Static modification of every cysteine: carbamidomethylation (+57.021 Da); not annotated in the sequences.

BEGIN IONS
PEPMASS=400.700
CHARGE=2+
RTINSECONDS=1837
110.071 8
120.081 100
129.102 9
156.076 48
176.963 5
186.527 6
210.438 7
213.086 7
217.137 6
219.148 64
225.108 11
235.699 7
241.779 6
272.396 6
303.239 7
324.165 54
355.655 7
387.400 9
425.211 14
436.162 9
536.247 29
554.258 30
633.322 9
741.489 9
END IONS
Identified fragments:
mz,ion
156.076,y1
324.165,y3
425.211,y4
554.258,y5
536.247,y5-H2O
219.148,a2
110.071,Imm-H
120.081,Imm-F
Possible identities:
* FVETPAH: confident
Calculated mass: 799.3865 Da
From protein: Tumor protein 63 (TP63, Q9H3D4)
Species: Homo sapiens
Observed mass: 799.385 Da

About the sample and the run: Sample source (organism): Homo sapiens. Peptide fragmentation: HCD.